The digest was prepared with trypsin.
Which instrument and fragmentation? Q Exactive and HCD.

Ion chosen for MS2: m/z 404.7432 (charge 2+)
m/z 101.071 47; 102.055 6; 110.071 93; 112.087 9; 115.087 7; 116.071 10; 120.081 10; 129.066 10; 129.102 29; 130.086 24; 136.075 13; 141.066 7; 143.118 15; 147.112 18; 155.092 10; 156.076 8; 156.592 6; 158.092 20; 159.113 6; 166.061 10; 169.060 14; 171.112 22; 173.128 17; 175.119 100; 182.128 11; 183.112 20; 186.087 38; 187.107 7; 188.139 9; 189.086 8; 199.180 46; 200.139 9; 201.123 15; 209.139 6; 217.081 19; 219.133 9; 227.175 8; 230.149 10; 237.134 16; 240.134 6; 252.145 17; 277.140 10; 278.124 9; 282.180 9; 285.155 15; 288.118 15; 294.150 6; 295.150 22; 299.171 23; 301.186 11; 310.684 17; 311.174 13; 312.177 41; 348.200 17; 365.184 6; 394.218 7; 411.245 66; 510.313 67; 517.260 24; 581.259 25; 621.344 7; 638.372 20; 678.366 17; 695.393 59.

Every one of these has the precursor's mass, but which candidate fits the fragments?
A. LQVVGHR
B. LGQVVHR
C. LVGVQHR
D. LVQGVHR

The answer is B, LGQVVHR. Count of matched b and y ions: 4 for A, 9 for B, 4 for C and 5 for D.

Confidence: 99%
Identified fragments:
101.071	immonium Q
110.071	immonium H
112.087	immonium R-NH3
143.118	a2
158.092	y1-NH3
171.112	b2
175.119	y1
186.087	internal GQ
209.139	internal VH-CO
237.134	internal VH
285.155	internal GQV
295.150	y2-NH3
299.171	b3
311.174	y5-NH3^2+
312.177	y2
348.200	y6^2+
394.218	y3-NH3
411.245	y3
510.313	y4
621.344	y5-NH3
638.372	y5
678.366	y6-NH3
695.393	y6